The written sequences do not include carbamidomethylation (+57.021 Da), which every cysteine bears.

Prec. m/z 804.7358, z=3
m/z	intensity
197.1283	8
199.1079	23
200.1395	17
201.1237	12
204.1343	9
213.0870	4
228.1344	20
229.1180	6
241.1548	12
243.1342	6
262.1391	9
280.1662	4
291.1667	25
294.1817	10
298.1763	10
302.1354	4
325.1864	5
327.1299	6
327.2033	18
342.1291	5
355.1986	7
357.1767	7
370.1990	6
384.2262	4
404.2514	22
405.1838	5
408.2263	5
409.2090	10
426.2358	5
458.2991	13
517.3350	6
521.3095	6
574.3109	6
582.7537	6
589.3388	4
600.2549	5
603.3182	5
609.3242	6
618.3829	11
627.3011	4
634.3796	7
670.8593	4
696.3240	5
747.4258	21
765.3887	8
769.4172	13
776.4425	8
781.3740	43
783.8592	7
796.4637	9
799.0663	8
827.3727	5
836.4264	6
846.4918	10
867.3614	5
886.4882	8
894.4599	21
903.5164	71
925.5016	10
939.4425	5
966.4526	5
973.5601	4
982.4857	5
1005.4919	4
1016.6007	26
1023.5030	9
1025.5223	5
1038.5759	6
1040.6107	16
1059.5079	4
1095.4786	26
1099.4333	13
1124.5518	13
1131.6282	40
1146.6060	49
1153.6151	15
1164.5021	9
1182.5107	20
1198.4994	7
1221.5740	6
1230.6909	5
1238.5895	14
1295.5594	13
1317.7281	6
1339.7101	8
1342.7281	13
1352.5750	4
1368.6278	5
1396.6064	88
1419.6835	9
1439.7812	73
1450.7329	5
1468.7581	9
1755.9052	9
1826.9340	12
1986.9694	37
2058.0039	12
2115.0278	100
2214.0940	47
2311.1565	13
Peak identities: y2 at 204.1343, y3 at 291.1667, y4 at 404.2514, y5 at 517.3350, y6 at 618.3829, y7 at 747.4258, y8 at 846.4918, y9 at 903.5164, y10 at 1016.6007, y11 at 1131.6282, y12 at 1230.6909, y13 at 1317.7281, y14 at 1468.7581, y17 at 1755.9052, y18 at 1826.9340, y19 at 1986.9694, y20 at 2058.0039, y21 at 2115.0278, y22 at 2214.0940, y23 at 2311.1565, b2 at 199.1079, b3 at 298.1763, b4 at 355.1986, b5 at 426.2358, b11 at 1095.4786, b12 at 1182.5107, b14 at 1396.6064, y9-NH3 at 886.4882, y14-H2O at 1450.7329, b3-H2O at 280.1662, b5-H2O at 408.2263, b9-H2O at 827.3727, b12-H2O at 1164.5021, a4 at 327.2033, precursor-NH3 3+ at 799.0663, int PV at 197.1283, int LS at 201.1237, int VGA at 228.1344, int DI at 229.1180, int SVD at 302.1354, int PVGA at 325.1864
Sequence: TPVGACATSVESVDIGVETILSGK plus a sodium ion in place of a proton (+21.982 Da), site not determined (high)
Source protein: Fatty acid synthase subunit alpha (FAS2, P19097) | Species: Saccharomyces cerevisiae

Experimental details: Sampled organism(s): Saccharomyces cerevisiae. Recorded for this sample: material: affinity pull-down eluate. Protein digestion was performed with trypsin. The data come from Orbitrap Fusion Lumos. The software merged each recognised isotope cluster into one peak at charge 1.